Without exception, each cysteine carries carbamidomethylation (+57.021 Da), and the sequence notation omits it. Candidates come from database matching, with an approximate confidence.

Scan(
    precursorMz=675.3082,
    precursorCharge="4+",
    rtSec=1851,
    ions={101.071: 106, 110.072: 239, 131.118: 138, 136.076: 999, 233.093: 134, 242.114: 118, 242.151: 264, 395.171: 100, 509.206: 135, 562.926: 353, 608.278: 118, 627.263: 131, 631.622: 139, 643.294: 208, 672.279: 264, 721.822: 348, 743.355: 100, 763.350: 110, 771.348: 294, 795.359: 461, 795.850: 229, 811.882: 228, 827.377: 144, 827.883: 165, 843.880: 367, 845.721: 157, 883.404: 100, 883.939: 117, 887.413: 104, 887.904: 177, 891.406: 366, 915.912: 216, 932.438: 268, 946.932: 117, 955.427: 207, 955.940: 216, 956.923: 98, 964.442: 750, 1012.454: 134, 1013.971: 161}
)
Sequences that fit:
- YNEQHVPGSPFTARVTGDDSMRM(+15.99)S, probability 50%
- YNEQHVPGSPFTARVTGDDSM(+15.99)RMS, probability 40%
Source protein: Filamin-A (FLNA, P21333)
Taxon: Homo sapiens
Precursor neutral mass: 2697.204 Da
Assigned peaks, assuming the first:
immonium Y: 136.076
y(18)++: 964.442
y(14)++: 795.359
y(15)++: 843.880
y(15)+++: 562.926
y(13)++: 721.822
b(6): 771.348
y(18)-CH4SO++: 932.438
b(5): 672.279
immonium H: 110.072
y(15)-CH4SO++: 811.882
y(17)++: 915.912
y(18)-NH3++: 955.940
y(18)+++: 643.294
y(18)-H2O++: 955.427
y(19)++: 1013.971
y(23)+++: 845.721
b(9): 1012.454
y(5): 627.263
internal-PGS: 242.114
b(16)-H2O++: 883.939
immonium Q: 101.071
y(16)++: 887.413
internal-EQH: 395.171
a(6): 743.355

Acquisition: The sample originates from Homo sapiens. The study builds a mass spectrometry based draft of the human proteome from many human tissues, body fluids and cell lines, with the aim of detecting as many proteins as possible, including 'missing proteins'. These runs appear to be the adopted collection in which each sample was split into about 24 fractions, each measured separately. Fragmentation technique: HCD.